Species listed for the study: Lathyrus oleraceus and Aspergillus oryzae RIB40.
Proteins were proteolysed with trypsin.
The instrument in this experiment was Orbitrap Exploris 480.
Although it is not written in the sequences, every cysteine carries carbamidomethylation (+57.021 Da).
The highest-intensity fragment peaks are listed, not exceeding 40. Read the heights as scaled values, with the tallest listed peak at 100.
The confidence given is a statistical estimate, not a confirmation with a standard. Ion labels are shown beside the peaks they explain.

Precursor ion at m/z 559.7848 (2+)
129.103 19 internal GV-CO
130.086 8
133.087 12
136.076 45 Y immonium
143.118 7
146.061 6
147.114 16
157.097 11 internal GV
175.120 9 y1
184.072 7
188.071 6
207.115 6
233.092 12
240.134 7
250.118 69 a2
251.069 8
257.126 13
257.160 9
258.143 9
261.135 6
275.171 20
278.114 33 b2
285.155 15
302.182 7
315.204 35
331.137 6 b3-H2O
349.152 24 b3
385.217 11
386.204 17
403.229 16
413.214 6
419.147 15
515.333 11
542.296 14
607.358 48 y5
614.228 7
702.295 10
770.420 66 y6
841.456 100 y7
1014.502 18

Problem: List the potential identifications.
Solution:
1) NYAYGVLYR | 0.99

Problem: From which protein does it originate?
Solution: DNA, SC001 (AO090001000063, Q2UP92, Aspergillus oryzae), residues 40 to 48.

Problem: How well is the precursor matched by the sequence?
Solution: The calculated m/z comes out at 559.7851, for an error of -0.5 ppm.